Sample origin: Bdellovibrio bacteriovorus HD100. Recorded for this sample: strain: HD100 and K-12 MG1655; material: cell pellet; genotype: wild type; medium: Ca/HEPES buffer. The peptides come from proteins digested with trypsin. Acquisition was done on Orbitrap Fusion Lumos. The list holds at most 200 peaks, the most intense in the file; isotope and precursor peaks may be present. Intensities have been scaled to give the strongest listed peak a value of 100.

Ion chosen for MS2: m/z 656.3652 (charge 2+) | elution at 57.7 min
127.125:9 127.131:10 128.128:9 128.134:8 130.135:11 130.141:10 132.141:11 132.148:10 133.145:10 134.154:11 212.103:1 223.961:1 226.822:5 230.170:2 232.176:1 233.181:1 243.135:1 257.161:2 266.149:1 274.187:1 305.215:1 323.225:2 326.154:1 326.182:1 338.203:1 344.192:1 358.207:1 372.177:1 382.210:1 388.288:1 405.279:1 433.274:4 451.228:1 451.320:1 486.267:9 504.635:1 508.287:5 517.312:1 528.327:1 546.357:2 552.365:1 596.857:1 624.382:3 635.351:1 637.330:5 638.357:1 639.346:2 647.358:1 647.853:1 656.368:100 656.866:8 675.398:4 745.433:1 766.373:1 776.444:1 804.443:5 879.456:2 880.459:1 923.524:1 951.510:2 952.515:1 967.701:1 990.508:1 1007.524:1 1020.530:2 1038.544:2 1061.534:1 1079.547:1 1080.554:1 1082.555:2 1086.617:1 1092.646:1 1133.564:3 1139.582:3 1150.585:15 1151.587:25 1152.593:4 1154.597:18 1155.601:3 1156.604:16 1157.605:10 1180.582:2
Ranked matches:
  [TMTpro]-QIEEFSVR (confidence 99%)
Elemental formula: C52[13C]7H95N13[15N]2O18
Precursor mass error: +0.3 ppm
Matched intensity: 64%
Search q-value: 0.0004
Protein match: tRNA 2-selenouridine synthase (selU, Q6MK43)
Residues whose order the peaks leave open: V7-R8
Matched peaks:
* 274.187 = y2
* 508.287 = y4
* 637.330 = y5
* 766.373 = y6
* 879.456 = y7
* 433.274 = b1
* 546.357 = b2
* 675.398 = b3
* 804.443 = b4
* 951.510 = b5
* 1038.544 = b6
* 257.161 = y2-NH3
* 344.192 = y3-NH3
* 1020.530 = b6-H2O
* 405.279 = a1
* 776.444 = a4
* 647.358 = prec-H2O++
* 656.368 = prec++
* 372.177 = IEE internal
* 305.215 = tag ion
* 127.125 = reporter
* 127.131 = reporter
* 128.128 = reporter
* 128.134 = reporter
* 130.135 = reporter
* 130.141 = reporter
* 132.141 = reporter
* 132.148 = reporter
* 133.145 = reporter
* 134.154 = reporter
* 647.853 = prec-H2O++ 13C
* 656.866 = prec++ 13C
* 880.459 = y7 13C
* 952.515 = b5 13C